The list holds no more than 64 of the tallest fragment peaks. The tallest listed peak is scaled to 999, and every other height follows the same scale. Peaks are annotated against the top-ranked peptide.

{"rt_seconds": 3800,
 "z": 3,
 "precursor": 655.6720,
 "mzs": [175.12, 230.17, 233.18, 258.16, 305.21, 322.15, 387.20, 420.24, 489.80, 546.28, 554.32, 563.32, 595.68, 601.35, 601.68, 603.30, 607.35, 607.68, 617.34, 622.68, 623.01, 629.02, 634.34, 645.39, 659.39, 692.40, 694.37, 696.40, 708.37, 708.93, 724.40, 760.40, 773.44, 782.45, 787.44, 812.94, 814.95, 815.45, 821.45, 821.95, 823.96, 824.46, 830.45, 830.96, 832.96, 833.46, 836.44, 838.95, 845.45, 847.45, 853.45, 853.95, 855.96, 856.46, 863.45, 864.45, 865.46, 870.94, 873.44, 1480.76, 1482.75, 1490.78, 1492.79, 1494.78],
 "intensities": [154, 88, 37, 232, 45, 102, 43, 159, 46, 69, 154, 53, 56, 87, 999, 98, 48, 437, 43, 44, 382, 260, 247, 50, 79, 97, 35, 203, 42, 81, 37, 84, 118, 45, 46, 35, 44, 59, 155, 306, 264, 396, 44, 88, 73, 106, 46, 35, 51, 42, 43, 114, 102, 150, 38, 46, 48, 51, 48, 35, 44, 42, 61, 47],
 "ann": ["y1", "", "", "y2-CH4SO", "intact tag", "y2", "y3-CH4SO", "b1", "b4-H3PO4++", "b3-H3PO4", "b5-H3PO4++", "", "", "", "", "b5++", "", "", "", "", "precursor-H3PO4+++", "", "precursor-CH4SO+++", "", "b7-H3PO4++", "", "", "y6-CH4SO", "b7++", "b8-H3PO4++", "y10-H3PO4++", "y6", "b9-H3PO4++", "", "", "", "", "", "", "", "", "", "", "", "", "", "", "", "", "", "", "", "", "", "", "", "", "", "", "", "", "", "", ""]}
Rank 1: [TMTpro]-DGS[Phospho]K[TMTpro]EPIVEM[Oxidation]R (confidence 99%)
Molecular formula: C68[13C]14H140N17[15N]4O29PS | Theoretical neutral mass: 1963.9935 Da | Mass error: +0.3 ppm | Intensity explained: 32% | Bond coverage: 5 of 10 | Protein match: Neural cell adhesion molecule 2 (Ncam2, O35136) | Residues: 763-773 | Taxon: Mus musculus | Neutral mass: 1963.994 Da | Residues whose order the peaks leave open: G2-E5, P6-I7, V8-E9

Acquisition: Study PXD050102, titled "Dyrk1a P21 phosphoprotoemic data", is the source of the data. Derived from Mus musculus. Whole brains snap-frozen, trypsin-digested, fractionated by solid-phase extraction; phosphopeptides enriched by site-specific antibody immunoaffinity (protein A beads); LC-MS/MS on Orbitrap Fusion. The sample: material: whole brain; time: postnatal day 21; extract: phosphopeptide immunoaffinity enrichment. Protein cleavage by trypsin. MS instrument: Orbitrap Fusion | fragmentation: HCD.